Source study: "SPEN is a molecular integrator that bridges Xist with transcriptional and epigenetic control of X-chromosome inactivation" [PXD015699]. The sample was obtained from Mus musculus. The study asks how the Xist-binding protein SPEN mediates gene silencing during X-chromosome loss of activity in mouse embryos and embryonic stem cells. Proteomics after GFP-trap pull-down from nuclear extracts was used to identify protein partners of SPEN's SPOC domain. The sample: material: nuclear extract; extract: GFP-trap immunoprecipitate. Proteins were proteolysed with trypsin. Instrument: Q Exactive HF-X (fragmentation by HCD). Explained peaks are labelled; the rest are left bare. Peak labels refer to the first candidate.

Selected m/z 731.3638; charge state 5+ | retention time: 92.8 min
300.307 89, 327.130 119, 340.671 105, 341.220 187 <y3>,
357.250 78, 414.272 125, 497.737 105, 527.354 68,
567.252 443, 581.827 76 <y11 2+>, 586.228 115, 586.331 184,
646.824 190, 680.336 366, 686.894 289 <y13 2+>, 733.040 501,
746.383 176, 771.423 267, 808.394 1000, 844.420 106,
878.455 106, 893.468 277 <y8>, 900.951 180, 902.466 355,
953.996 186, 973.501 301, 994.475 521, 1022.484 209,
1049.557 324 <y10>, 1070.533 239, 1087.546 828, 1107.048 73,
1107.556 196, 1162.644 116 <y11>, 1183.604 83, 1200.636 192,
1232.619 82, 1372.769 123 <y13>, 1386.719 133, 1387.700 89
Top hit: DLMGGSLPNDMQPGPSPESEAGLPLLGVGMIHNPPK 0.60; alternatively another sequence or form 0.40